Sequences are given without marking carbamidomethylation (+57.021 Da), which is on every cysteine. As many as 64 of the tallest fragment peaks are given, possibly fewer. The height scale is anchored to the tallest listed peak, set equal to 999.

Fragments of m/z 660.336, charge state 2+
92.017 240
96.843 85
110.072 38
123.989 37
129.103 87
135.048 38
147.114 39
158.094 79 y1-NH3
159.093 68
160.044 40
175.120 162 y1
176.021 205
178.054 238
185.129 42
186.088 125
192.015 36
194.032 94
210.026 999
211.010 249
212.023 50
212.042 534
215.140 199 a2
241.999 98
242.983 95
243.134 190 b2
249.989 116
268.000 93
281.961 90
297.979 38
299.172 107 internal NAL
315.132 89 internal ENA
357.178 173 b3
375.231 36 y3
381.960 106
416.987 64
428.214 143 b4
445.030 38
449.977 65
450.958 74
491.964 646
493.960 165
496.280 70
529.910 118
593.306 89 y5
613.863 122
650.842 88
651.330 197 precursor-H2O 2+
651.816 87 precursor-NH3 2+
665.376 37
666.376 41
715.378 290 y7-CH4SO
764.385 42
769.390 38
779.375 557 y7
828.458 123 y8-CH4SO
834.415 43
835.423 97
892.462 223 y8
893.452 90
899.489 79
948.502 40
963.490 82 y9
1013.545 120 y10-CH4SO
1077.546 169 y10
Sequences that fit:
1. IENALGEAM(ox)LSR, probability 99%
Modifications: oxidation on M9; Chemical formula: C54H94N16O20S; Intensity explained: 35%; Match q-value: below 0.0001; Measured neutral mass: 1318.657 Da

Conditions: Peptides were generated by digestion with trypsin. The mass spectrometer was Q Exactive.